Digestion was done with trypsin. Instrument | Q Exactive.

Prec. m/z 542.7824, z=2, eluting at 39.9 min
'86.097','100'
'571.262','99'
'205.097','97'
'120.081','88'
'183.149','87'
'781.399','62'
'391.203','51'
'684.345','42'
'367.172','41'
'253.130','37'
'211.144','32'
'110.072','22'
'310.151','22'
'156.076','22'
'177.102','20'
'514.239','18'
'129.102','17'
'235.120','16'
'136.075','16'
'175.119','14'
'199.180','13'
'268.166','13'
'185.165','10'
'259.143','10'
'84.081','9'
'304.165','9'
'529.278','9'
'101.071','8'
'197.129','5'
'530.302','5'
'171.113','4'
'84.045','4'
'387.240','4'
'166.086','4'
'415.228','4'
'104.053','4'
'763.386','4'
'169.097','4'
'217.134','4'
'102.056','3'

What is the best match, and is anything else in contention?
  FGVPLGFGGPH: confident

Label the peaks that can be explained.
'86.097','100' imm L/I
'571.262','99' y6
'205.097','97' b2
'120.081','88' imm F
'183.149','87' internal-PL-CO
'781.399','62' y8
'391.203','51' y8(2+)
'684.345','42' y7
'367.172','41' y4
'253.130','37' y2
'211.144','32' internal-PL
'110.072','22' imm H
'310.151','22' y3
'156.076','22' y1
'177.102','20' a2
'514.239','18' y5
'129.102','17' ?
'235.120','16' y2-H2O
'136.075','16' ?
'175.119','14' ?
'199.180','13' ?
'268.166','13' internal-PLG
'185.165','10' ?
'259.143','10' ?
'84.081','9' ?
'304.165','9' b3
'529.278','9' internal-PLGFGG
'101.071','8' ?
'197.129','5' internal-VP
'530.302','5' ?
'171.113','4' internal-LG
'84.045','4' ?
'387.240','4' ?
'166.086','4' ?
'415.228','4' ?
'104.053','4' ?
'763.386','4' ?
'169.097','4' ?
'217.134','4' ?
'102.056','3' ?

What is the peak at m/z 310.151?
The ion y3 accounts for m/z 310.151: the last 3 residues (GPH), charge 1+.

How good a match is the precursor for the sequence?
Taking 542.7824 as the calculated m/z, the error equals +0.1 ppm.

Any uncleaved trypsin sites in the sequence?
Missed sites: 0.